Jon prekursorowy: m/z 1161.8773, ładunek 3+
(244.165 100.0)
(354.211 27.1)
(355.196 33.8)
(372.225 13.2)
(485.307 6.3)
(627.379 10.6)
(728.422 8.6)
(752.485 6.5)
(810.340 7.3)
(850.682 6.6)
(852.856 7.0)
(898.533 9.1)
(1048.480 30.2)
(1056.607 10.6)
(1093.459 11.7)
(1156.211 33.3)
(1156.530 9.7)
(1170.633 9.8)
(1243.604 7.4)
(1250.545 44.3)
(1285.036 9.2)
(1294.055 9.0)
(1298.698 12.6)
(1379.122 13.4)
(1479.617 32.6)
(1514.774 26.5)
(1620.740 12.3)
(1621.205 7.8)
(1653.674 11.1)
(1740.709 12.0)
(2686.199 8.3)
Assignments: 244.165 = y2 | 1250.545 = b12 | 355.196 = y3-NH3 | 1156.211 = precursor-NH3+++ | 1479.617 = b15 | 1048.480 = b10 | 354.211 = y3-H2O | 1514.774 = y16 | 372.225 = y3 | 1298.698 = y14 | 1620.740 = b34++ | 1740.709 = b18 | 1093.459 = b22++ | 1653.674 = b17 | 627.379 = y6 | 1056.607 = y11 | 1170.633 = y12 | 1285.036 = b27-NH3++ | 898.533 = y9 | 728.422 = y7 | 485.307 = y4
ID: SSLRETTGSESDGGDSSSTKSEGANGTVATAAIQPK
Est. probability: 90%
Other candidates: none
Mods: none; Chemical formula: C138H231N43O62; Matched intensity: 85%; Backbone bonds with an ion: 15 of 35; Observed mass: 3482.610 Da; Stretches of unproven order: S1-E10, S11-D12, G13-D15, T19-K20, S21-E22, G23-A24, G26-T27, V28-A29, P35-K36

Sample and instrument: organism=Homo sapiens. Sample conditions: clinical group: rheumatoid arthritis; material: CD4+ T cells; treatment: tocilizumab; time: 4 months; method: LC-MS/MS Q Exactive. Digestion of the proteins employed trypsin. The spectra were recorded with HCD fragmentation.